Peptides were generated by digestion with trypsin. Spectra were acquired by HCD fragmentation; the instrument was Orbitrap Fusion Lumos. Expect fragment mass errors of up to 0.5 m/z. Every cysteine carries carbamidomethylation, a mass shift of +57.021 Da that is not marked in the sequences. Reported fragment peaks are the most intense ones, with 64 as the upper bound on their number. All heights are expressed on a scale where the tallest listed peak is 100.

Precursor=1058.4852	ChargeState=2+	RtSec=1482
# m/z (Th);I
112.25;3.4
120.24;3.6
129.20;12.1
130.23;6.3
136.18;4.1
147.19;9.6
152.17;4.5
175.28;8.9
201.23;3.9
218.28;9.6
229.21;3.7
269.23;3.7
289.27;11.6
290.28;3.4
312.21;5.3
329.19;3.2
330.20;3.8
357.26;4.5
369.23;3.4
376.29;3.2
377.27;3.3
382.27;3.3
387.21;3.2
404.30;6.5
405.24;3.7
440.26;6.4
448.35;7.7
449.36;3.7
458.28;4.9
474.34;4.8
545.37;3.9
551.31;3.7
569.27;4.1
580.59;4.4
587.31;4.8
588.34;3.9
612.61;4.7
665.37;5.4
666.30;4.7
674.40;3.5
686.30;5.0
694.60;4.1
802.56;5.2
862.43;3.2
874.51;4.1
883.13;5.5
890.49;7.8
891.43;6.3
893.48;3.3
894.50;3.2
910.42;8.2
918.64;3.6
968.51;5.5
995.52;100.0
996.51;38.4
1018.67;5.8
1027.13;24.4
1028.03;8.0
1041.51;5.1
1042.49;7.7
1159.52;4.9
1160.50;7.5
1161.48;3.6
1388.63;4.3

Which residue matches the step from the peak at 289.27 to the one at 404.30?
Measured gap 115.03 versus residue mass 115.03: a match to aspartate (D).

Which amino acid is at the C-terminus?
That is lysine (K).

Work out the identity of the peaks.
- 147.19: y1
- 218.28: y2
- 289.27: y3
- 404.30: y4
- 551.31: y5
- 665.37: y6
- 893.48: y8
- 448.35: b3
- 545.37: b4
- 674.40: b5
- 890.49: b7
- 129.20: y1-H2O
- 201.23: y2-NH3
- 387.21: y4-NH3
- 862.43: a7
- 120.24: imm(F)
- 136.18: imm(Y)

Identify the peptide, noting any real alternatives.
KYRPETDM(ox)ADLDNFDAAK, high

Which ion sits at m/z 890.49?
The peak at m/z 890.49 is b7: the first 7 residues (KYRPETD), charge 1+.

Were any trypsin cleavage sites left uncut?
Uncut after K1; total 1.

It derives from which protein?
Lysine--tRNA ligase, heat inducible (lysU, P0A8N6), residues 335 to 352.

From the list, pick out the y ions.
y1, y2, y3, y4, y5, y6 and y8.